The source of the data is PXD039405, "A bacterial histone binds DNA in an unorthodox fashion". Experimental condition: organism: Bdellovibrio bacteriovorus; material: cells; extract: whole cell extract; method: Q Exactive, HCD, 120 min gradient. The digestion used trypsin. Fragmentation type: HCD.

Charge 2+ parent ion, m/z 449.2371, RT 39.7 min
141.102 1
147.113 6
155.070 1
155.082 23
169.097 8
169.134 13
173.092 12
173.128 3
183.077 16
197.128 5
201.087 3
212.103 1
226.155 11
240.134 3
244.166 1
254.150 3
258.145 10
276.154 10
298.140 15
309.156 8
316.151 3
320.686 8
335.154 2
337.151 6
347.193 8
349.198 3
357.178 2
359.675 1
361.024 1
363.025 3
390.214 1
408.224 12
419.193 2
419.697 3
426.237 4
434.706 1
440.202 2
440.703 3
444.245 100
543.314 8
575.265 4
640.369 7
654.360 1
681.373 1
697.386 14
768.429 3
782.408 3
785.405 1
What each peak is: y1 +K = 147.113, y2 +E = 276.154, y3 +A = 347.193, y4 +P = 444.245, y5 +V = 543.314, y6 +P = 640.369, y6++ = 320.686, y7 +G = 697.386, y7++ = 349.198, y8 +A = 768.429, b2 +EA = 201.087, y2-H2O = 258.145, y4-H2O = 426.237, b2-H2O = 183.077, b4-H2O = 337.151, a2 = 173.092, int(PA-CO) = 141.102, int(GP) = 155.082, int(PA) = 169.097, int(PV-CO) = 169.134, int(PV) = 197.128, int(GPV) = 254.150, int(PAE) = 298.140
Putative IDs:
1. EAGPVPAEK, 99%
PTMs: none
Formula: C39H64N10O14
Calculated monoisotopic mass: 896.4603 Da
Precursor mass error: -0.8 ppm
Share of listed intensity explained: 79%
Cleavages seen: 8 of 8
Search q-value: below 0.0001
Observed mass: 896.460 Da
Residues whose order the peaks leave open: none